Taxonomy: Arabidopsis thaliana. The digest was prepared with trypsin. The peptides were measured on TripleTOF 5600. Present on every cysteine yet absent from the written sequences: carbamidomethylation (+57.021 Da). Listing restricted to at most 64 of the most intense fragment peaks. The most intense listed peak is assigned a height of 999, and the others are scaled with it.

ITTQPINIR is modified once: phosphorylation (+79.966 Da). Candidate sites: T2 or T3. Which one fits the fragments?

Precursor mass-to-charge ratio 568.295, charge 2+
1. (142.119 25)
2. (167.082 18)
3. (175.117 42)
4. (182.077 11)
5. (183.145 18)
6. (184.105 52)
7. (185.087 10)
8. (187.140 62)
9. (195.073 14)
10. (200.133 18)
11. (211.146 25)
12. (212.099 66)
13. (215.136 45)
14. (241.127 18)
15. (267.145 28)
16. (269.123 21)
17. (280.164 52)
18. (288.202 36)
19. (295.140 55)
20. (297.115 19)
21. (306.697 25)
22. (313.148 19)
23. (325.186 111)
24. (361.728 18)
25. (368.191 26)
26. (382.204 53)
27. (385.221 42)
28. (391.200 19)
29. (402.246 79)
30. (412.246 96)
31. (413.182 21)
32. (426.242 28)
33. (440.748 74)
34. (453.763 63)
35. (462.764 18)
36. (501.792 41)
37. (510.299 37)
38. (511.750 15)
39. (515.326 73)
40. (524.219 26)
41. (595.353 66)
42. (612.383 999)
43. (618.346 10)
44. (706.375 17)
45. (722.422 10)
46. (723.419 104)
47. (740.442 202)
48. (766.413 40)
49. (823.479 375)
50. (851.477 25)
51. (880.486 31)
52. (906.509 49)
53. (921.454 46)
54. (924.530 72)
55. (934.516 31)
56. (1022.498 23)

Modified at T3: ITT(ph)QPINIR. Agreement with b2 at 215.136 and y7 at 921.454 is found for T3 but not for T2.

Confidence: 99%
Fragment annotation: {"y1": 175.117, "y2": 288.202, "y3": 402.246, "y4": 515.326, "y5": 612.383, "y5++": 306.697, "y6": 740.442, "y7": 921.454, "y8": 1022.498, "y8++": 511.750, "b2": 215.136, "b4": 524.219, "y3-NH3": 385.221, "y5-NH3": 595.353, "y6-NH3": 723.419, "y7-H3PO4": 823.479, "y7-H3PO4++": 412.246, "y8-H3PO4": 924.530, "y8-H3PO4++": 462.764, "b4-H3PO4": 426.242, "int. PI": 211.146, "int. PIN": 325.186}